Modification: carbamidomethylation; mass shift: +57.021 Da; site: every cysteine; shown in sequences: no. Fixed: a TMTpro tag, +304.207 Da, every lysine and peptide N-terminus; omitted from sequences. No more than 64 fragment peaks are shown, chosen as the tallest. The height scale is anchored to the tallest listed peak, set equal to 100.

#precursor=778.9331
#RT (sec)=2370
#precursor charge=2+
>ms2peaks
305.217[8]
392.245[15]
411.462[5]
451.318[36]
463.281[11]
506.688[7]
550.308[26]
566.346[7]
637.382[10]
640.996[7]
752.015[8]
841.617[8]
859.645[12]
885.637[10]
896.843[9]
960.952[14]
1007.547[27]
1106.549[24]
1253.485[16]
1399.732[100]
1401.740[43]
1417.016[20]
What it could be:
  SASPCIADK 0.99
Theoretical neutral mass: 1555.8525 Da
Error: -0.6 ppm
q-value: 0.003
From protein: Tyrosine-protein phosphatase non-receptor type 12 (PTPN12, Q05209)
Location: 466-474
Neutral mass: 1555.852 Da
Peak annotations:
- 451.318: y1 +K
- 566.346: y2 +D
- 637.382: y3 +A
- 1007.547: y6 +PCI
- 392.245: b1 +S
- 463.281: b2 +A
- 550.308: b3 +S
- 1106.549: b8

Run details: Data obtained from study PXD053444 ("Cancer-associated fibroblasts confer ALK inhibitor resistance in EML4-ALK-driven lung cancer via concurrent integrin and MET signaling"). Sample source (organism): Homo sapiens. Conditions of this sample: run type: fraction series; extract: whole proteome (no phospho-enrichment); tmt channels: vehicle (DMSO) or ALK inhibitor (AL1), monoculture or coculture with fibroblasts, 4 replicates each; fraction: 13. Enzyme used for proteolysis: trypsin. Data were collected on Q Exactive.